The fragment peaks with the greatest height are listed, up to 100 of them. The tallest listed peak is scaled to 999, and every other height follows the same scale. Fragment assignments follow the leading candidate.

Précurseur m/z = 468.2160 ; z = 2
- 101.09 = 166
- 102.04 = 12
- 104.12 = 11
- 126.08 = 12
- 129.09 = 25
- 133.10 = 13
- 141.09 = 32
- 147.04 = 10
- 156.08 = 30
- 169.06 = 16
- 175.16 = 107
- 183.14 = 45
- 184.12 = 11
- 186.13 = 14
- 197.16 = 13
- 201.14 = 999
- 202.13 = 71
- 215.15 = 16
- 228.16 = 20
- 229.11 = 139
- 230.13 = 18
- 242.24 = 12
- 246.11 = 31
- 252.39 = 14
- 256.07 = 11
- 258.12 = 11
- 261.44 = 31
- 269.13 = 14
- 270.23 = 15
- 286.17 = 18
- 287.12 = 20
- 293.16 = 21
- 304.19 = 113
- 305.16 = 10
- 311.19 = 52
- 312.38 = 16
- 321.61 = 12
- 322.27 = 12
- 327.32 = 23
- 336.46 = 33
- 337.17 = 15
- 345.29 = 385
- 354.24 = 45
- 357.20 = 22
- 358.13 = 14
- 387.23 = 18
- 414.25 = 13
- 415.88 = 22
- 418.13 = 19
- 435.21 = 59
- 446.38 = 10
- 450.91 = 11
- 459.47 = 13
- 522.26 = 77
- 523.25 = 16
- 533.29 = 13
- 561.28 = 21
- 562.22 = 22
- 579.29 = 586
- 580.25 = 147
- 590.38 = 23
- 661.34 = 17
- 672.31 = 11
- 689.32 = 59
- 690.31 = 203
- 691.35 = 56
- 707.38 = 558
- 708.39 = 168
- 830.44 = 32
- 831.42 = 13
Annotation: 175.16 y1, 304.19 y2, 435.21 y3, 522.26 y4, 579.29 y5, 707.38 y6, 354.24 y6++, 229.11 b2, 357.20 b3, 287.12 y2-NH3, 561.28 y5-H2O, 562.22 y5-NH3, 689.32 y6-H2O, 690.31 y6-NH3, 345.29 y6-H2O++, 201.14 a2, 523.25 y4 isotope, 580.25 y5 isotope, 691.35 y6-NH3 isotope, 708.39 y6 isotope
ID: DIQGSMER
ID confidence: 0.99
Error: -0.4 ppm; Matched intensity: 77%; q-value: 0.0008; Protein: TrkA-C domain protein (Ccel_3335, B8I1I9); Neutral mass: 934.417 Da; Order not fixed by the main ion series: D1-I2

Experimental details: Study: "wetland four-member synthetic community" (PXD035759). Experimental condition: organism: Ruminiclostridium cellulolyticum + Desulfovibrio vulgaris + Methanospirillum hungatei + Methanosaeta concilii; strain: H10 + Hildenborough + JF-1 + GP6; material: cells (quad-culture cell pellet); medium: modified VM medium with 10 g/L cellulose. The protease here was trypsin. Peptides were fragmented with HCD and the spectra were recorded on LTQ Orbitrap Elite. Expect fragment mass errors of up to 0.5 m/z.